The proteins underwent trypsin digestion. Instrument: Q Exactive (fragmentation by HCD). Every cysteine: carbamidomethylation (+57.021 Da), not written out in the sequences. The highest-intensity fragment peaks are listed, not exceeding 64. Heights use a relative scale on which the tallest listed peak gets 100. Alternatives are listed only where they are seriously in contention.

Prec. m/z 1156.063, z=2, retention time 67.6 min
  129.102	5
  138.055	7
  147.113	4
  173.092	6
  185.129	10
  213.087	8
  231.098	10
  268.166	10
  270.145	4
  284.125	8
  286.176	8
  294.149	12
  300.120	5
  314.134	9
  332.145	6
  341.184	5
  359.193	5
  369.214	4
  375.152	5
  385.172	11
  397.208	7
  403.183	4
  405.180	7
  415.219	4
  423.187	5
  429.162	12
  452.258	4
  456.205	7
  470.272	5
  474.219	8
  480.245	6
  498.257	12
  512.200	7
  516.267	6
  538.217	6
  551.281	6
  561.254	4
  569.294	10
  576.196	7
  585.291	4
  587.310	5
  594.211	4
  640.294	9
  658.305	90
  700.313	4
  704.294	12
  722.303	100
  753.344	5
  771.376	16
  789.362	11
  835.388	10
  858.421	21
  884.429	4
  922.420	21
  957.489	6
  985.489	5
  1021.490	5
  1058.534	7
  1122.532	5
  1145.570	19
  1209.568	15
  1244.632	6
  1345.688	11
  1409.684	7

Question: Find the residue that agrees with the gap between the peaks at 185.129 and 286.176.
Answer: gap=101.047; residue=threonine (T); residue mass=101.048

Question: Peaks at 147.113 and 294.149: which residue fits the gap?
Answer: The step is 147.036; methionine (M) with oxidation has residue mass 147.035 and matches it.

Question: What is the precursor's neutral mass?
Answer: The expression (m/z − 1.00728) × 2 evaluates to 2310.111 Da.

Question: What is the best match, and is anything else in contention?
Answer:
1. LATETASDITVSTVSLPSDEM(ox)K - very strong

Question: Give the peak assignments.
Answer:
m/z 147.11: y1
m/z 294.15: y2
m/z 423.19: y3
m/z 538.22: y4
m/z 722.30: y6
m/z 835.39: y7
m/z 922.42: y8
m/z 1021.49: y9
m/z 1122.53: y10
m/z 1209.57: y11
m/z 1409.68: y13
m/z 185.13: b2
m/z 286.18: b3
m/z 415.22: b4
m/z 516.27: b5
m/z 789.36: b8
m/z 129.10: y1-H2O
m/z 359.19: y3-CH4SO
m/z 405.18: y3-H2O
m/z 474.22: y4-CH4SO
m/z 561.25: y5-CH4SO
m/z 658.31: y6-CH4SO
m/z 704.29: y6-H2O
m/z 858.42: y8-CH4SO
m/z 957.49: y9-CH4SO
m/z 1058.53: y10-CH4SO
m/z 1145.57: y11-CH4SO
m/z 1244.63: y12-CH4SO
m/z 1345.69: y13-CH4SO
m/z 268.17: b3-H2O
m/z 397.21: b4-H2O
m/z 498.26: b5-H2O
m/z 569.29: b6-H2O
m/z 884.43: b9-H2O
m/z 985.49: b10-H2O
m/z 173.09: internal-AT
m/z 213.09: internal-TE-H2O
m/z 231.10: internal-TE
m/z 300.12: internal-PSD
m/z 314.13: internal-TET-H2O
m/z 332.15: internal-TET
m/z 375.15: internal-TASD
m/z 403.18: internal-ATET
m/z 429.16: internal-PSDE
m/z 576.20: internal-PSDEM(ox)

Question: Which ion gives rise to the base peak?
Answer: m/z 722.303 = y6; the last 6 residues (PSDEMK), charge 1+.

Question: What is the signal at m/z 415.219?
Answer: m/z 415.219: b4, the first 4 residues (LATE), charge 1+.

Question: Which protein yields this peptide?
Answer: Ribonuclease Y (rny, Q73R54), residues 190 to 211.